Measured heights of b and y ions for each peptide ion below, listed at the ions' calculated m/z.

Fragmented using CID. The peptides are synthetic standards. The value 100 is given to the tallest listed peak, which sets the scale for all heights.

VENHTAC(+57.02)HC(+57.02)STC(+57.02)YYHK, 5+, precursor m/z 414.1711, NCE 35
m=142.589;h=1 (y2 2+)
m=147.113;h=4 (y1)
m=204.104;h=1 (y4 3+)
m=224.121;h=3 (y3 2+)
m=229.118;h=21 (b2)
m=240.614;h=8 (b4 2+)
m=257.448;h=1 (y5 3+)
m=284.172;h=9 (y2)
m=291.130;h=4 (y6 3+)
m=291.138;h=4 (b5 2+)
m=305.653;h=7 (y4 2+)
m=317.136;h=16 (b8 3+)
m=320.141;h=1 (y7 3+)
m=343.161;h=2 (b3)
m=370.480;h=8 (b9 3+)
m=373.485;h=43 (y8 3+)
m=385.668;h=100 (y5 2+)
m=433.173;h=10 (b11 3+)
m=436.192;h=14 (y6 2+)
m=447.235;h=24 (y3)
m=472.514;h=12 (y10 3+)
m=475.201;h=14 (b8 2+)
m=479.708;h=56 (y7 2+)
m=496.194;h=32 (y11 3+)
m=529.876;h=45 (y12 3+)
m=540.871;h=3 (b13 3+)
m=559.723;h=53 (y8 2+)
m=575.562;h=13 (y13 3+)
m=581.268;h=6 (b5)
m=595.226;h=1 (b14 3+)
m=610.298;h=16 (y4)
m=613.577;h=3 (y14 3+)
m=628.253;h=8 (y9 2+)
m=649.256;h=6 (b11 2+)
m=652.305;h=1 (b6)
m=656.591;h=2 (y15 3+)
m=708.268;h=3 (y10 2+)
m=729.271;h=4 (b12 2+)
m=770.329;h=3 (y5)
m=794.310;h=1 (y12 2+)
m=810.803;h=1 (b13 2+)
m=812.336;h=1 (b7)
m=871.377;h=1 (y6)
m=949.394;h=1 (b8)
m=958.409;h=1 (y7)

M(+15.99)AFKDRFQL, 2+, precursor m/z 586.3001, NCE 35
m=219.080;h=24 (b2)
m=260.160;h=4 (y2)
m=282.169;h=1 (y4 2+)
m=305.139;h=1 (b5 2+)
m=366.148;h=41 (b3)
m=383.189;h=4 (b6 2+)
m=403.730;h=17 (y6 2+)
m=407.229;h=4 (y3)
m=456.723;h=8 (b7 2+)
m=477.264;h=63 (y7 2+)
m=494.243;h=4 (b4)
m=512.782;h=26 (y8 2+)
m=520.753;h=100 (b8 2+)
m=563.330;h=66 (y4)
m=609.270;h=18 (b5)
m=678.357;h=95 (y5)
m=765.371;h=10 (b6)
m=806.452;h=80 (y6)
m=912.440;h=12 (b7)
m=953.520;h=49 (y7)
m=1024.557;h=7 (y8)
m=1040.498;h=1 (b8)

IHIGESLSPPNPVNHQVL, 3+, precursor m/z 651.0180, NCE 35
m=231.170;h=1 (y2)
m=248.648;h=1 (y4 2+)
m=251.150;h=1 (b2)
m=319.169;h=1 (b6 2+)
m=359.229;h=1 (y3)
m=364.234;h=1 (b3)
m=375.711;h=1 (b7 2+)
m=403.730;h=5 (y7 2+)
m=419.227;h=3 (b8 2+)
m=421.256;h=1 (b4)
m=467.753;h=2 (b9 2+)
m=496.288;h=1 (y4)
m=509.277;h=2 (y9 2+)
m=516.280;h=1 (b10 2+)
m=550.298;h=4 (b5)
m=557.804;h=100 (y10 2+)
m=573.301;h=8 (b11 2+)
m=601.320;h=20 (y11 2+)
m=610.331;h=3 (y5)
m=621.828;h=1 (b12 2+)
m=637.330;h=1 (b6)
m=657.862;h=1 (y12 2+)
m=671.362;h=2 (b13 2+)
m=701.378;h=1 (y13 2+)
m=709.399;h=1 (y6)
m=728.383;h=1 (b14 2+)
m=750.414;h=6 (b7)
m=765.899;h=1 (y14 2+)
m=794.410;h=1 (y15 2+)
m=796.913;h=1 (b15 2+)
m=806.452;h=8 (y7)
m=837.446;h=43 (b8)
m=850.952;h=2 (y16 2+)
m=860.942;h=10 (b16 2+)
m=919.481;h=1 (y17 2+)
m=920.495;h=1 (y8)
m=934.499;h=1 (b9)
m=1017.548;h=5 (y9)
m=1114.600;h=3 (y10)
m=1145.595;h=3 (b11)
m=1201.632;h=1 (y11)